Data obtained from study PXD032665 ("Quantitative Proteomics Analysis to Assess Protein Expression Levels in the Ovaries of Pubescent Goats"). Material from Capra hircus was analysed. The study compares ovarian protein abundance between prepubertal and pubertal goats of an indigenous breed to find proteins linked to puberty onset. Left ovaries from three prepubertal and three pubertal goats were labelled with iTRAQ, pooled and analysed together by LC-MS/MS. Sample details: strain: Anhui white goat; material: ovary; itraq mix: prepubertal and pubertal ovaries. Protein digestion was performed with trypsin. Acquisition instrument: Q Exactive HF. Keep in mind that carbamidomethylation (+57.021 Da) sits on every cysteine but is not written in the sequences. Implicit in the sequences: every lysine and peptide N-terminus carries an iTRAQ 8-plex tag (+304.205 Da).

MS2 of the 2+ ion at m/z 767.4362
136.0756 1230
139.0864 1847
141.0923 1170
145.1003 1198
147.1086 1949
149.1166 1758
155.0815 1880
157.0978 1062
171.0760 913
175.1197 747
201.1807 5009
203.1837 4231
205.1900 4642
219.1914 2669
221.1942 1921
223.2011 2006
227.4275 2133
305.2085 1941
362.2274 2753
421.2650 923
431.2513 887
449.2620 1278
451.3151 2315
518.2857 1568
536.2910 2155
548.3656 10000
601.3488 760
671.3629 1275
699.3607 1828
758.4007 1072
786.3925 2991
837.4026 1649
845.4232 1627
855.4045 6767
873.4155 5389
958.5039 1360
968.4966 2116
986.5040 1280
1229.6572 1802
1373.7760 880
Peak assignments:
m/z 136.0756: imm Y
m/z 305.2085: intact tag
m/z 362.2274: b1
m/z 421.2650: a2
m/z 431.2513: b2-18
m/z 449.2620: b2
m/z 451.3151: y1
m/z 518.2857: b3-18
m/z 536.2910: b3
m/z 548.3656: y2
m/z 671.3629: a4
m/z 699.3607: b4
m/z 786.3925: b5
m/z 845.4232: a6
m/z 855.4045: b6-18
m/z 873.4155: b6
m/z 958.5039: a7
m/z 968.4966: b7-18
m/z 986.5040: b7
Best candidate: GSSYSSIPK (confidence 0.99)
Chemical formula: C54[13C]14H112N16[15N]2O21 | Monoisotopic mass: 1532.8660 Da | Mass error: -5.3 ppm | Cleavages seen: 8 of 8 | Residues the ladder does not order: none